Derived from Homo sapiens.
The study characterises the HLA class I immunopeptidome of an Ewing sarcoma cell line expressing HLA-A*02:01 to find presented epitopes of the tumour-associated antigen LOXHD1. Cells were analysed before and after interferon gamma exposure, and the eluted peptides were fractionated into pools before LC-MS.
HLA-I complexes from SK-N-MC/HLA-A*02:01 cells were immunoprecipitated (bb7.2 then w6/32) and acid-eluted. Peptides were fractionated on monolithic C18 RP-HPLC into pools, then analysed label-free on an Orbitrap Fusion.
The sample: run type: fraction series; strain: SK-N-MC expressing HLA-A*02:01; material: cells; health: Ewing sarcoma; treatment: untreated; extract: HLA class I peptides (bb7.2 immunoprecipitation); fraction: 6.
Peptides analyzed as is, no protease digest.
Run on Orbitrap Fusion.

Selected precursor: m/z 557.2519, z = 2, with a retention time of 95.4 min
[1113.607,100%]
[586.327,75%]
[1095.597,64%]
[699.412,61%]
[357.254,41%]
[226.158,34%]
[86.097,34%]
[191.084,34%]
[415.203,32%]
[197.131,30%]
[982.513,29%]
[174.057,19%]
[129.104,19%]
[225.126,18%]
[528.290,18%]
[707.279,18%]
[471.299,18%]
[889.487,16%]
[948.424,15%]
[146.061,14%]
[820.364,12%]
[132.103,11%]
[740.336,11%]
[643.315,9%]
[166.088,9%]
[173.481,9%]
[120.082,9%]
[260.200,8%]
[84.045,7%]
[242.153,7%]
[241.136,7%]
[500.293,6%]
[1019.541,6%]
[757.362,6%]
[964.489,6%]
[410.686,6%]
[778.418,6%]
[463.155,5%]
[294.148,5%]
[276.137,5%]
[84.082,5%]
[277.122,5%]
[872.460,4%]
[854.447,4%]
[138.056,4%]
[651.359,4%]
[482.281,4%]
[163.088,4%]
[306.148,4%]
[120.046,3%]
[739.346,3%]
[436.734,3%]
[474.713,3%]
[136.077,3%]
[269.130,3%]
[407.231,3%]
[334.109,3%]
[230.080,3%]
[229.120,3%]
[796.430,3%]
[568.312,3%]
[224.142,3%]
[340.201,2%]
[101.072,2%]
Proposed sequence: AM[+15.9949]DEPFLQF (confident)
Molecular formula: C51H72N10O16S
Precursor mass error: +3.9 ppm
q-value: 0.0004
Annotation:
166.088: y1
294.148: y2
407.231: y3
651.359: y5
334.109: b3
463.155: b4
707.279: b6
820.364: b7
948.424: b8
276.137: y2-H2O
277.122: y2-NH3
84.045: imm. E-H2O
86.097: imm. L/I
101.072: imm. Q
120.082: imm. F